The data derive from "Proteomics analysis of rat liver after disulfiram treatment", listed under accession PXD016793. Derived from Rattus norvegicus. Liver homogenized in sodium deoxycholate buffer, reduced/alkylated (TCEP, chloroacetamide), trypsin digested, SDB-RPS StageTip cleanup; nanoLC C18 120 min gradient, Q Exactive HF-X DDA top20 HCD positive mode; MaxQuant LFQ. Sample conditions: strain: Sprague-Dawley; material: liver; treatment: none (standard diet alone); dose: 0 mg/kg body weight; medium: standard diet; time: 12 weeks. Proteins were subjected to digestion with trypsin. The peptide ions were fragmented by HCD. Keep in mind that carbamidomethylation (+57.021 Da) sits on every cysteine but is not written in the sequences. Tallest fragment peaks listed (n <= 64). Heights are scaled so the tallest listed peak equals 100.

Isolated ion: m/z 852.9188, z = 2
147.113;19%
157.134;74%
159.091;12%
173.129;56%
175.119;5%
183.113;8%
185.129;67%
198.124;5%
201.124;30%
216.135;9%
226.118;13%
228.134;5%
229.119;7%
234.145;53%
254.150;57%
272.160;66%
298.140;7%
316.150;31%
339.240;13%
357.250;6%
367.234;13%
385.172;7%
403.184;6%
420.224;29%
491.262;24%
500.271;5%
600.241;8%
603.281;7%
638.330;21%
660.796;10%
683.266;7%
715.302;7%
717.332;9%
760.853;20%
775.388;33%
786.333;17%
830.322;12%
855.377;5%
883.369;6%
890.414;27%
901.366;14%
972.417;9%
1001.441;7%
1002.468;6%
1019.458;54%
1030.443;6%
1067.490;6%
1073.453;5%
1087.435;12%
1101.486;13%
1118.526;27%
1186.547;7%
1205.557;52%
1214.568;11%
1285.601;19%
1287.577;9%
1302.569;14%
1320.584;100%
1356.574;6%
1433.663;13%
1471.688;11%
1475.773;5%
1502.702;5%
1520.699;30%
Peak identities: 147.113 (y1), 234.145 (y2), 420.224 (y3), 491.262 (y4), 638.330 (y5), 775.388 (y6), 890.414 (y7), 1019.458 (y8), 1118.526 (y9), 1205.557 (y10), 603.281 (y10 2+), 1320.584 (y11), 660.796 (y11 2+), 1433.663 (y12), 717.332 (y12 2+), 1520.699 (y13), 760.853 (y13 2+), 185.129 (b2), 272.160 (b3), 500.271 (b5), 1067.490 (b10), 1214.568 (b11), 1285.601 (b12), 1471.688 (b13), 216.135 (y2-H2O), 1001.441 (y8-H2O), 1302.569 (y11-H2O), 1502.702 (y13-H2O), 254.150 (b3-H2O), 367.234 (b4-H2O), 157.134 (a2), 173.129 (internal-LS-CO), 183.113 (internal-LS-H2O), 201.124 (internal-LS), 229.119 (internal-ID), 298.140 (internal-SID-H2O), 316.150 (internal-SID), 403.184 (internal-SIDS), 159.091 (immonium W)
Rank 1: ALSIDSVEDHFAWSK
Assignment confidence: high, 99%
Formula: C77H113N19O25
Calculated monoisotopic mass: 1703.8155 Da
Explained intensity: 83%
Backbone bonds with an ion: 13 of 14
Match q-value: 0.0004
Precursor neutral mass: 1703.823 Da
Peptide ends: one end was not made by the enzyme